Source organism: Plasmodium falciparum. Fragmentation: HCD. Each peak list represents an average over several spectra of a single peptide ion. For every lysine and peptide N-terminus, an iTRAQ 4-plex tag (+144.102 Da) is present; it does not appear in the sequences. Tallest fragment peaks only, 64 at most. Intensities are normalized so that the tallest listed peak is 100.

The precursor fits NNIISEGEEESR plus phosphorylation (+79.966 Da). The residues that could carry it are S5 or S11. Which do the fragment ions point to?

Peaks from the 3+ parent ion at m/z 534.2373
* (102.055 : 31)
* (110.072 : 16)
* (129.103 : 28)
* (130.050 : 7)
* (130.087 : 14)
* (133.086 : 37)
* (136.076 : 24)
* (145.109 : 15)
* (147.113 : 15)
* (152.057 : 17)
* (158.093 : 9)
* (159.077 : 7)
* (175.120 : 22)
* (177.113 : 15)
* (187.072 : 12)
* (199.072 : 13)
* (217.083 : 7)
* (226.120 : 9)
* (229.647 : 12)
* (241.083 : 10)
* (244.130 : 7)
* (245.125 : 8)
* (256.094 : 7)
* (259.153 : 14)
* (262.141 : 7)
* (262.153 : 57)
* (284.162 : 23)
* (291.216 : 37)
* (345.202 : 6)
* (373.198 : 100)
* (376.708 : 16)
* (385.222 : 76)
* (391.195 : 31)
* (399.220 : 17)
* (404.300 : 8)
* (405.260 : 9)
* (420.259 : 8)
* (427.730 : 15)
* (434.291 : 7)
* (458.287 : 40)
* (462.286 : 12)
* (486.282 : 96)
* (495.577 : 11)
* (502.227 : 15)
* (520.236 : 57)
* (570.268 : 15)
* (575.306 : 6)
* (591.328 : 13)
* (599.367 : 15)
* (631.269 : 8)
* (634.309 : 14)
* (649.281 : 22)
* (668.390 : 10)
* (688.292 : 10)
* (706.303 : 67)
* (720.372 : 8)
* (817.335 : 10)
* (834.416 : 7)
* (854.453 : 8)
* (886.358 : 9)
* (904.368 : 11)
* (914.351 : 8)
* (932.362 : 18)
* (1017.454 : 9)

Checked against y2+ at 262.153, y4+ at 520.236 and y6+ at 706.303: S5 fits, no fit for S11. It sits on S5: NNIIS(ph)EGEEESR.

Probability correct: 99%
Annotated peaks: 102.055 (imm(E)) | 145.109 (intact tag) | 158.093 (y1-NH3+) | 159.077 (int(EG-CO)) | 175.120 (y1+) | 187.072 (int(EG)) | 199.072 (int(ES-H2O)) | 217.083 (int(ES)) | 245.125 (y2-NH3+) | 259.153 (b1+) | 262.153 (y2+) | 345.202 (a2+) | 373.198 (b2+) | 391.195 (y3+) | 458.287 (a3+) | 486.282 (b3+) | 502.227 (y4-H2O+) | 520.236 (y4+) | 599.367 (b4+) | 631.269 (y5-H2O+) | 649.281 (y5+) | 668.390 (b5-H3PO4+) | 688.292 (y6-H2O+) | 706.303 (y6+) | 817.335 (y7-H2O+) | 854.453 (b7-H3PO4+) | 904.368 (y8-H3PO4+) | 1017.454 (y9-H3PO4+)